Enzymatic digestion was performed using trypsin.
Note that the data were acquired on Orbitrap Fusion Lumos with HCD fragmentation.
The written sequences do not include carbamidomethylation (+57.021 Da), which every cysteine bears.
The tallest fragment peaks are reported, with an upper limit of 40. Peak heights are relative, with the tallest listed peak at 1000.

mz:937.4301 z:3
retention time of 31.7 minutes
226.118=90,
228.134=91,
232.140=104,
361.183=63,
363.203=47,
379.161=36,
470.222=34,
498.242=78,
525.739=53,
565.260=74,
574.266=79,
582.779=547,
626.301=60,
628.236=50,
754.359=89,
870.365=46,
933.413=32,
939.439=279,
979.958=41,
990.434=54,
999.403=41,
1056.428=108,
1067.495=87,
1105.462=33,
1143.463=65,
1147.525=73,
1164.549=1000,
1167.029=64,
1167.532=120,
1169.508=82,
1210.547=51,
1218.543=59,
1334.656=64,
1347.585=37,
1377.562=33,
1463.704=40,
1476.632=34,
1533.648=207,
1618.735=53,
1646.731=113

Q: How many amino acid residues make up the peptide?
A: The peptide has 25 residues.

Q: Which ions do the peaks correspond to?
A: y2+ 232.140 | y3+ 361.183 | y4+ 498.242 | y5+ 626.301 | y6+ 754.359 | y8+ 939.439 | y8++ 470.222 | y9+ 1067.495 | y10+ 1164.549 | y10++ 582.779 | y12+ 1334.656 | y13+ 1463.704 | y20++ 1167.029 | y21++ 1210.547 | b3+ 228.134 | b9+ 990.434 | b10+ 1105.462 | b11+ 1218.543 | b12+ 1347.585 | b13+ 1476.632 | b14+ 1533.648 | b15+ 1646.731 | y9-NH3++ 525.739 | y10-NH3+ 1147.525 | y10-NH3++ 574.266 | a15+ 1618.735 | internal PQ 226.118 | internal GAYS 379.161 | internal PYDHD 628.236 | y20++ 13C 1167.532

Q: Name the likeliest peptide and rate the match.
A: VGAYSPYDHDLEEGIPQGQQQHEGR - confident, 99%

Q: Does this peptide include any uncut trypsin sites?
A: No missed sites.

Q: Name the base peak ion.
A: The signal at m/z 1164.549 is annotated y10+: the last 10 residues (PQGQQQHEGR), charge 1+.

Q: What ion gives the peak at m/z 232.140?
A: Assignment for m/z 232.140: y2+, i.e. the last 2 residues (GR), charge 1+.

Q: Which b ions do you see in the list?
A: b3, b9, b10, b11, b12, b13, b14 and b15.